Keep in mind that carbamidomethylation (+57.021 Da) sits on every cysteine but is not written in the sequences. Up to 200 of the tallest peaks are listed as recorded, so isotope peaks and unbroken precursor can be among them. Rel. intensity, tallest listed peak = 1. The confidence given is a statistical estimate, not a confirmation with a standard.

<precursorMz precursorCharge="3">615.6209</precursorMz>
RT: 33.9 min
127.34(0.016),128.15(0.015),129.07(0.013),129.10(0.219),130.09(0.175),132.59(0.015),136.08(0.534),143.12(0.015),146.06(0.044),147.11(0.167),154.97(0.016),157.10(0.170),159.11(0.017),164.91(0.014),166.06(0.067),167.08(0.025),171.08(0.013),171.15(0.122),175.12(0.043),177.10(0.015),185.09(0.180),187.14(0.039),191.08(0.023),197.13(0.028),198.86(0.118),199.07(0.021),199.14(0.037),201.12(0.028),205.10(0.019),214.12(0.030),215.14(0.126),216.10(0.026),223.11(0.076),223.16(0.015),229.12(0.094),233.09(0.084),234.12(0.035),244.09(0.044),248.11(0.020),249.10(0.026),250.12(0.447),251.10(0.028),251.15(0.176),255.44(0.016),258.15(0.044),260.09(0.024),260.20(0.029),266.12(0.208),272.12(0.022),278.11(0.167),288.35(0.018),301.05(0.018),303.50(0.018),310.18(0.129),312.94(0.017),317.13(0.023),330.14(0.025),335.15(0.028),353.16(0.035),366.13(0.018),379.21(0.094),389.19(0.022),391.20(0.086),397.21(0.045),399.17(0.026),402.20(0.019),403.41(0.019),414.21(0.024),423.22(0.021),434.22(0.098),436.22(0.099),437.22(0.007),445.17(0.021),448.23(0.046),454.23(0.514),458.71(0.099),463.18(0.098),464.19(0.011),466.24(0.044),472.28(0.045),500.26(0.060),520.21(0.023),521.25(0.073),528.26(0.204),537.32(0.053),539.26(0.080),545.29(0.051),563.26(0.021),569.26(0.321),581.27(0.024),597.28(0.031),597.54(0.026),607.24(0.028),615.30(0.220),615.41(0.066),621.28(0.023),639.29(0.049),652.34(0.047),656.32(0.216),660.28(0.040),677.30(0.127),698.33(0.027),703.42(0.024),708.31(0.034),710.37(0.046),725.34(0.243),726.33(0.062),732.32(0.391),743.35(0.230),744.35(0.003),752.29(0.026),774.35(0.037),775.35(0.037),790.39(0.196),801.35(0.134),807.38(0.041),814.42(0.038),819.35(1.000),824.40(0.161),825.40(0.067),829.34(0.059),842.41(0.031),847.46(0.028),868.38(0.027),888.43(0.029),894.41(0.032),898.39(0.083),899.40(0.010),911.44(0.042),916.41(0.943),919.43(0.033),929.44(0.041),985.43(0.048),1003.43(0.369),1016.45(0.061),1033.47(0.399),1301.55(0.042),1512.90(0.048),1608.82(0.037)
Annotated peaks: 129.10 y1-H2O | 130.09 y1-NH3 | 136.08 Imm-Y | 147.11 y1 | 157.10 internal-SP-CO | 167.08 internal-SP-H2O | 185.09 internal-SP | 216.10 internal-QS | 223.11 internal-SY-CO | 223.16 internal-IH-CO | 233.09 internal-SY-H2O | 250.12 a2 | 251.10 internal-SY | 251.15 internal-IH | 260.09 internal-DGS | 266.12 internal-HQ | 272.12 internal-SPS | 278.11 b2 | 310.18 y2 | 335.15 internal-HQS-H2O | 353.16 internal-HQS | 366.13 internal-SYD | 379.21 internal-IHQ | 391.20 b3 | 397.21 y3 | 414.21 internal-YIH | 436.22 y4-H2O | 437.22 y4-H2O isotope | 454.23 y4 | 458.71 y8²⁺ | 463.18 internal-PSYD | 464.19 internal-PSYD isotope | 466.24 internal-IHQS | 500.26 a4 | 520.21 internal-PSYDG | 528.26 b4 | 569.26 y5 | 607.24 internal-PSYDGS | 639.29 b5-NH3 | 656.32 b5 | 725.34 b6-H2O | 726.33 b6-NH3 | 732.32 y6 | 743.35 b6 | 744.35 b6 isotope | 801.35 y7-H2O | 814.42 a7 | 819.35 y7 | 824.40 b7-H2O | 825.40 b7-H2O isotope | 842.41 b7 | 898.39 y8-H2O | 899.40 y8-H2O isotope | 911.44 b8-H2O | 916.41 y8 | 929.44 b8 | 985.43 y9-H2O | 1003.43 y9
Top hit: NYIHQSVSPSYDGSYK
Match confidence: very high, 99%
Not ruled out: n/a
Calculated monoisotopic mass: 1843.8377 Da; Error: +1.7 ppm; Bond coverage: 14 of 15; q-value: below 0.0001; Stretches of unproven order: N1-Y2
Further peaks fit a co-eluting peptide: VVNELNEMQR (2+, m/z 616.31): 175.12 y1 | 199.14 b2 | 434.22 y3 | 563.26 y4 | 677.30 y5 | 790.39 y6 | 919.43 y7 | 1033.47 y8

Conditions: Organism: Schistosoma mansoni. The sample: material: esophageal fragment; time: adult, 45 days after mouse infection. The proteins had been digested by trypsin.